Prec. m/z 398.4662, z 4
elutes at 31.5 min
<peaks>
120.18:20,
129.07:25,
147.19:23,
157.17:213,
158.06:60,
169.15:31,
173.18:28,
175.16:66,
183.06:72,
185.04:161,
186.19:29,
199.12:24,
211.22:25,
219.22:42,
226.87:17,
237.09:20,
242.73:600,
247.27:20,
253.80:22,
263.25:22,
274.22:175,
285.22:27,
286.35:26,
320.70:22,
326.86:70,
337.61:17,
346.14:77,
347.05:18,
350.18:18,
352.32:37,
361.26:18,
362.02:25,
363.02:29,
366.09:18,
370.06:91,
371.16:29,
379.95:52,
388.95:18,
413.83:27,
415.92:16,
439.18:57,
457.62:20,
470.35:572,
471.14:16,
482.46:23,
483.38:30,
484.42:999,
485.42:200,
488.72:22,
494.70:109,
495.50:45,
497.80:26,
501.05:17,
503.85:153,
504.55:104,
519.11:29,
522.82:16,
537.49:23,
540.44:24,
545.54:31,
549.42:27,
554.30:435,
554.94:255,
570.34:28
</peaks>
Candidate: C[Carbamidomethyl]KVHN[Deamidated]EGLPAPIVR [95%]
Modifications: carbamidomethylation on C1 and deamidation on N5 | Calculated mass: 1589.8348 Da | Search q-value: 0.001
Fragment ions:
  175.16 y1
  274.22 y2
  484.42 y4
  242.73 y4^2
  470.35 b8^2
  554.30 b10^2
  157.17 y1-H2O
  370.06 b10^3 or b3-H2O
  485.42 y4 isotope

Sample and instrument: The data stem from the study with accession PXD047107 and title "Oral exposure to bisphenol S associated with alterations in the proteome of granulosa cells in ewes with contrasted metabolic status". Biological source: Ovis aries. Recorded for this sample: strain: Ile-de-France; material: granulosa cells from preovulatory follicles; fraction: gel band 2. Enzyme used for proteolysis: trypsin. Instrument: LTQ Orbitrap Velos. Expect fragment mass errors of up to 0.5 m/z.